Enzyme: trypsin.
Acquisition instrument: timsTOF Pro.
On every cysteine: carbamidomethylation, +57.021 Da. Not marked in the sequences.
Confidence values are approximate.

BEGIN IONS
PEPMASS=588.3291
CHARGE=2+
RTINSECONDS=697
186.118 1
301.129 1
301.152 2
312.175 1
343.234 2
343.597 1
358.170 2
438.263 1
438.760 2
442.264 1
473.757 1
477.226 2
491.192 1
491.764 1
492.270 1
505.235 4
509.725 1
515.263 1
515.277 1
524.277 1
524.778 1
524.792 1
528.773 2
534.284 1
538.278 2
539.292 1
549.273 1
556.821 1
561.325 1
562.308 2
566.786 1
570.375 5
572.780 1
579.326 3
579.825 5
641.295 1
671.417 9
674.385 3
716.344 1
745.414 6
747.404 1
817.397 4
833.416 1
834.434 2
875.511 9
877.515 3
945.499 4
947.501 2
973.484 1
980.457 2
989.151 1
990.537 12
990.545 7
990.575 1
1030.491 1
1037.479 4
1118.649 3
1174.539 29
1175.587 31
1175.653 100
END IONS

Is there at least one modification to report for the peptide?
None to report.

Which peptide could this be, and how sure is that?
GKDGFTARPVK
Confidence in the match: firm, 99%

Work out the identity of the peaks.
precursor 1175.653 | y9 990.537 | y6 671.417 | y8 875.511 | y5 570.375 | precursor-17(2+) 579.825 | b5 505.235 | y10 1118.649 | precursor-18(2+) 579.326 | y3 343.234 | b3 301.152 | b4 358.170 | b8 833.416 | y8(2+) 438.263 | b10(2+) 515.277

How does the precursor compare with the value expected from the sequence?
The calculated value is m/z 588.3302, and the resulting error is -1.9 ppm.

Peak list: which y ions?
y3, y5, y6, y8, y9 and y10.

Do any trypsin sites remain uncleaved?
1, namely after K2.